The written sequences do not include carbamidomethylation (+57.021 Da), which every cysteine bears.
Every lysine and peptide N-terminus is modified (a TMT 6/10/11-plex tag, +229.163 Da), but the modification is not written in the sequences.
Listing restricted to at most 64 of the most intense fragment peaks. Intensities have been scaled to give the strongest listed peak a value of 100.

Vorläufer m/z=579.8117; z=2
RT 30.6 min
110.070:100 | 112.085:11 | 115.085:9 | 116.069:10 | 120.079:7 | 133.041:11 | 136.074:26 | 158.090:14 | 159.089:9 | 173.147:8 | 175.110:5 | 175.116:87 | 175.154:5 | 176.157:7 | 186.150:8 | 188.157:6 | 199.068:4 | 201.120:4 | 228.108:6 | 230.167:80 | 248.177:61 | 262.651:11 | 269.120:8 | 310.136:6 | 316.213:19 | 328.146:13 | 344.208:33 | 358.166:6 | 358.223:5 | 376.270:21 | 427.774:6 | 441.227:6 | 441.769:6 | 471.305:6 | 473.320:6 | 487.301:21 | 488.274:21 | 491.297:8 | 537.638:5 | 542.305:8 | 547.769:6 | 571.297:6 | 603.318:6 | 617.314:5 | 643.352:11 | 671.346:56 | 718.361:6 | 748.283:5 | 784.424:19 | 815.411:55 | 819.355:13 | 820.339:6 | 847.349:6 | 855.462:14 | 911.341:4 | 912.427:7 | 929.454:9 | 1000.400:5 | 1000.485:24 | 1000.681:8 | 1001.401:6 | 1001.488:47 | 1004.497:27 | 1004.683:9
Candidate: NPTELAER
Confidence in the match: 0.99
Competing matches: -
Mods: only the fixed ones | Formula: C46[13C]4H84N13[15N]O17 | Theoretical neutral mass: 1157.6243 Da | Error: -13.4 ppm | Share of listed intensity explained: 45% | Protein's organism: Mus musculus | Neutral mass: 1157.609 Da | Order not shown by the fragments: none
What each peak is:
112.09  immonium R-NH3
158.09  y1-NH3
175.12  y1
230.17  whole tag
310.14  internal PTE-H2O
316.21  a1
328.15  internal PTE
344.21  b1
358.17  y3-NH3
441.23  internal PTEL
488.27  y4
542.31  b3
571.30  parent-NH3(2+)
617.31  y5
643.35  a4
671.35  b4
718.36  y6
784.42  b5
815.41  y7
855.46  b6

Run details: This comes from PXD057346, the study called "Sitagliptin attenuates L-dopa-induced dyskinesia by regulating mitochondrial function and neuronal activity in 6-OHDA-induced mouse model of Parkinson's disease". Sample from Mus musculus. Sample conditions: run type: fraction series; material: striatum; mixed conditions: vehicle + L-dopa and sitagliptin + L-dopa; fraction: fraction 01. Protease: trypsin. Data were collected with HCD fragmentation on Orbitrap Exploris 240.